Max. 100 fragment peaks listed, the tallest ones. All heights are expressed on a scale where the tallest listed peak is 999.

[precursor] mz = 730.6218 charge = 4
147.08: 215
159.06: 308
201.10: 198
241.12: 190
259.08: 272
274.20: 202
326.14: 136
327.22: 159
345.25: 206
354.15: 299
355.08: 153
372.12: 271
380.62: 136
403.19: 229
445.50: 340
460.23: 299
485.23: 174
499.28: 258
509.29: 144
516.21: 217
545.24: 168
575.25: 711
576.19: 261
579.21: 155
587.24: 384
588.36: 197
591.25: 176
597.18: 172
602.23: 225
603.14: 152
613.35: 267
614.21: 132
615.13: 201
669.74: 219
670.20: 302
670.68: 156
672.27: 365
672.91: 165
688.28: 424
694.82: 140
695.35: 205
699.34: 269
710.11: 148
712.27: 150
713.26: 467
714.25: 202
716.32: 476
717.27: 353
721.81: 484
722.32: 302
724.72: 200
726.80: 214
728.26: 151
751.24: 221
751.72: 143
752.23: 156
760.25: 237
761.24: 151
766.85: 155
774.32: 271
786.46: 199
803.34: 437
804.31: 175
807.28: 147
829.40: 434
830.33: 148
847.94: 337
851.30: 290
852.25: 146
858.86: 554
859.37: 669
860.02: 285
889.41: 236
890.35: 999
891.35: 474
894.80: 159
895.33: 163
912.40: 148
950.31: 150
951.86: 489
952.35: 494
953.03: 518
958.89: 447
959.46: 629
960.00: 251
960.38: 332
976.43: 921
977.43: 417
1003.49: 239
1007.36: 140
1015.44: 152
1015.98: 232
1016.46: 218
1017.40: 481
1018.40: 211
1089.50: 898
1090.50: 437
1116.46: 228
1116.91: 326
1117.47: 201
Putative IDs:
  KGISLNM(+15.99)EQWSQLKEQISDIDDAVR: 0.99
Modifications: oxidation on M7; Chemical formula: C124H203N35O44S; Theoretical neutral mass: 2918.4444 Da; Precursor mass error: +4.7 ppm; Explained intensity: 36%; Bond coverage: 17 of 24; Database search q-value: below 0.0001; Protein match: Activated RNA polymerase II transcriptional coactivator p15 (Sub1, P11031); Position in protein: 101-125; Species: Mus musculus; Observed mass: 2918.458 Da; Order taken from the database: K1-L5, S11-Q12, K14-E15, V24-R25
Ion assignments: imm. W = 159.06; y2 = 274.20; y3 = 345.25; b7(2+) = 380.62; y4 = 460.23; b5 = 499.28; b9(2+) = 509.29; y5 = 575.25; y5 M+1 = 576.19; b10(2+) = 602.23; b6 = 613.35; b6 M+1 = 614.21; y6 = 688.28; y12(2+) = 694.82; y13(2+) = 751.24; b7 = 760.25; b7 M+1 = 761.24; b13(2+) = 766.85; y7 = 803.34; y7 M+1 = 804.31; y15(2+) = 858.86; b8 = 889.41; y8 = 890.35; y8 M+1 = 891.35; b15(2+) = 894.80; y16(2+) = 952.35; b16(2+) = 959.46; y9 = 1003.49; b17(2+) = 1015.44; y17(2+) = 1016.46; b9 = 1017.40; b9 M+1 = 1018.40; b19(2+) = 1116.91

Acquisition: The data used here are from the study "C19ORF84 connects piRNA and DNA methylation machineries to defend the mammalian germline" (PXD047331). Material from Mus musculus was analysed. Digestion enzyme: trypsin. Run on Orbitrap Fusion Lumos, fragmented with HCD. The fragment scans are low resolution (about ±0.5 m/z).